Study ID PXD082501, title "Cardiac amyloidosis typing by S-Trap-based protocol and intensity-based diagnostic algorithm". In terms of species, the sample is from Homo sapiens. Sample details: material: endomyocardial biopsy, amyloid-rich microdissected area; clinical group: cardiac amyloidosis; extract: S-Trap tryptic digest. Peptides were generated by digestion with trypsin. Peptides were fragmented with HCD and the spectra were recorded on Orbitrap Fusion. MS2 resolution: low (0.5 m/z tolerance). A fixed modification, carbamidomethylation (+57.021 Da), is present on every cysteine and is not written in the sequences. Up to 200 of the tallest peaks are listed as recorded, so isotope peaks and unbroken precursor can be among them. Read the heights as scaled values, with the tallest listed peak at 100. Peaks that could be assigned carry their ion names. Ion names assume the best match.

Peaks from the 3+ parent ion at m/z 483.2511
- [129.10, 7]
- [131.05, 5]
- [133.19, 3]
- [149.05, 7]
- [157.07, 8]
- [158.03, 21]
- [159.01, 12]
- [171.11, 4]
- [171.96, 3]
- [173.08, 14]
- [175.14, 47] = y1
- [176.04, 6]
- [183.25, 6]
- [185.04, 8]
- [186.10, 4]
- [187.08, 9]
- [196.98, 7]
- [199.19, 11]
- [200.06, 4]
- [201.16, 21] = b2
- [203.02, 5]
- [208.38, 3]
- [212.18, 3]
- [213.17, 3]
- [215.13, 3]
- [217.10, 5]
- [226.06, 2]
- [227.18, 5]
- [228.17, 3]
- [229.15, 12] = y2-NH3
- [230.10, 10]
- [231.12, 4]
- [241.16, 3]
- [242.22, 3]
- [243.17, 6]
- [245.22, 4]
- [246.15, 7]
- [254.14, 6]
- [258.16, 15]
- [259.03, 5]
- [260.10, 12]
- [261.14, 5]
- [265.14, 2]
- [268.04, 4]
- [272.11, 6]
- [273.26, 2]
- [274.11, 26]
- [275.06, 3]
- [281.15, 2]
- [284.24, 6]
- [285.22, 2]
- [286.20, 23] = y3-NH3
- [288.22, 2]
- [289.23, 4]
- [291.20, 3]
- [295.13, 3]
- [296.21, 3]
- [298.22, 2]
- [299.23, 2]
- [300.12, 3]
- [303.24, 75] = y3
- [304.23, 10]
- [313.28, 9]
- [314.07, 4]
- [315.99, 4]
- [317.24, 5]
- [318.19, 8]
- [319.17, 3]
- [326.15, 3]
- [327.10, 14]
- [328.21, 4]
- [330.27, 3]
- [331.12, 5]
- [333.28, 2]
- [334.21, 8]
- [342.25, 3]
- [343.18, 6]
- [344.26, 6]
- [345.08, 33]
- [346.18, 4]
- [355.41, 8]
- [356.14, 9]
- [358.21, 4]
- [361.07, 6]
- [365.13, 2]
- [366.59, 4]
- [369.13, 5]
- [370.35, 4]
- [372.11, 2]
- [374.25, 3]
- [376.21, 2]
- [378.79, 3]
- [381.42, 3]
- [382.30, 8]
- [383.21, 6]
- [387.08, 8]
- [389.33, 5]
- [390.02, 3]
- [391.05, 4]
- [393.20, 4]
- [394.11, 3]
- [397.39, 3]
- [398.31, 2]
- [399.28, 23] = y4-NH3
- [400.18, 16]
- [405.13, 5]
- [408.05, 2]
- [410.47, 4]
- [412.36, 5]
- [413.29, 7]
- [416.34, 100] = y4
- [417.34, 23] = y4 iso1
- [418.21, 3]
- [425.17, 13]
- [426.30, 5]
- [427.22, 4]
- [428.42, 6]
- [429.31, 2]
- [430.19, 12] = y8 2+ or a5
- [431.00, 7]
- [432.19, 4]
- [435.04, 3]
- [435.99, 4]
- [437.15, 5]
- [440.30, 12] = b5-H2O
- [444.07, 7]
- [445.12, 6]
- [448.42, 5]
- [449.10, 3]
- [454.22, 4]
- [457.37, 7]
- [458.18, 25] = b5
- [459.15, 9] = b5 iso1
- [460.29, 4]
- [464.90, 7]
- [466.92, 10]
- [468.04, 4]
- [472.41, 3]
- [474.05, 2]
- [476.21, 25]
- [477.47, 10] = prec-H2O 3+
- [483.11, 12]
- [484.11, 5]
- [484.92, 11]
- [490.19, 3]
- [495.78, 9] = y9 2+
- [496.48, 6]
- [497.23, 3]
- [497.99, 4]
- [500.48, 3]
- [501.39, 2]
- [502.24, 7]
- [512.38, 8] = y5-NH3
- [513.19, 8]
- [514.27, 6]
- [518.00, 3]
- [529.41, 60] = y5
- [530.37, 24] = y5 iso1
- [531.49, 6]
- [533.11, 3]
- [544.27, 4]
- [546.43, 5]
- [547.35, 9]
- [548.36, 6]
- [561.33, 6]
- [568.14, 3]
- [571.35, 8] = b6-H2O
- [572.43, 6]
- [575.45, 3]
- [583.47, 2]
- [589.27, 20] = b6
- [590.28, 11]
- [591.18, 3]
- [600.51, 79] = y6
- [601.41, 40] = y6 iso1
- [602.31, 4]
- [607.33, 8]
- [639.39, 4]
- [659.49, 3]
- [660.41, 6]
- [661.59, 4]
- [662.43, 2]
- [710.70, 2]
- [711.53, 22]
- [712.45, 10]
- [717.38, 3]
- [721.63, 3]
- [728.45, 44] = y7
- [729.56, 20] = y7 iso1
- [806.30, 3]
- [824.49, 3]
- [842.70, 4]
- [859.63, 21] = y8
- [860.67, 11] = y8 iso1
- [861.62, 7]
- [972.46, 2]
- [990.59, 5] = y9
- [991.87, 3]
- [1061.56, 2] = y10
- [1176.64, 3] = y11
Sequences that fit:
  ISADAMMQALLGAR (confidence 0.99)
Mods: none
Matched intensity: 43%
Bond coverage: 11 of 13
Taxon: Homo sapiens
Measured neutral mass: 1446.731 Da
Stretches of unproven order: I1-S2, G12-A13